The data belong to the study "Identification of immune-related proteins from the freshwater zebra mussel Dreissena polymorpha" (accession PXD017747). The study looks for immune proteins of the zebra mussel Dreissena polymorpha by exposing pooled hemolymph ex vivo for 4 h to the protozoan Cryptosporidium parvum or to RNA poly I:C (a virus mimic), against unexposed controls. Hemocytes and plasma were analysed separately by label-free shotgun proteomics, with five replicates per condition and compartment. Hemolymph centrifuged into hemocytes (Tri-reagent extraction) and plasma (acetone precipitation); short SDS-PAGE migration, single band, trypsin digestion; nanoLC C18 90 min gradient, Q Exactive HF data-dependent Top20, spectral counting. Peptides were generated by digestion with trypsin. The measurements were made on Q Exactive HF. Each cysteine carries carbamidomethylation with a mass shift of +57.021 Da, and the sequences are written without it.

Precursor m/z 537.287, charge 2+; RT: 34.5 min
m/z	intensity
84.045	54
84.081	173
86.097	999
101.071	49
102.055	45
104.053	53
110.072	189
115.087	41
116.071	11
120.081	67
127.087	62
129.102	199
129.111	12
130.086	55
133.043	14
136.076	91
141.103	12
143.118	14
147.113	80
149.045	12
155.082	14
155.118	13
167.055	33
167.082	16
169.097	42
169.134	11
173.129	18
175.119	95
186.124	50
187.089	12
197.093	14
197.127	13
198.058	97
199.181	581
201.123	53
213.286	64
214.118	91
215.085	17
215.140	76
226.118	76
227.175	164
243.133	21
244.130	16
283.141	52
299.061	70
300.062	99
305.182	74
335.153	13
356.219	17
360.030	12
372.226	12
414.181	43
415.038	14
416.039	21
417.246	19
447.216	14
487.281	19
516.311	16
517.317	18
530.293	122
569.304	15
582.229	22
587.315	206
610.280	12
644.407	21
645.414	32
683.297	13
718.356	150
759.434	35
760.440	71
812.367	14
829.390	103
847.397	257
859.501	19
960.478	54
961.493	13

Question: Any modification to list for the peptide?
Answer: No, there is none to report.

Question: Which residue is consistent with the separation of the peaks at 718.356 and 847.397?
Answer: The gap comes to 129.041. The residue that fits is glutamate (E), residue mass 129.043.

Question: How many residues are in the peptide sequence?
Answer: The peptide has 10 residues.

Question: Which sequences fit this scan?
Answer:
* IIEMGPQGTK, 99%

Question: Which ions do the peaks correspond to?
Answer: y1 = 147.113, y3 = 305.182, y5 = 530.293, y6 = 587.315, y7 = 718.356, y8 = 847.397, y9 = 960.478, b2 = 227.175, b3 = 356.219, y1-H2O = 129.102, y1-NH3 = 130.086, y6-H2O = 569.304, y8-H2O = 829.390, a2 = 199.181, int(GP-CO) = 127.087, int(GP) = 155.082, int(IE-CO) = 215.140, int(PQ) = 226.118, int(IE) = 243.133, int(GPQ) = 283.141, int(MGPQ) = 414.181, E-H2O immonium = 84.045, K-NH3 immonium = 84.081, L/I immonium = 86.097, Q immonium = 101.071, E immonium = 102.055, M immonium = 104.053

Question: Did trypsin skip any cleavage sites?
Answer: The peptide contains none.

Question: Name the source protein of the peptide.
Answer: Ankyrin (DPMN_032705, A0A9D4RI74), residues 70 to 79.

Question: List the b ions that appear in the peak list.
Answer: b2 and b3.

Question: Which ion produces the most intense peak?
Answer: The peak at m/z 86.097 belongs to L/I immonium, i.e. the immonium ion of leucine or isoleucine.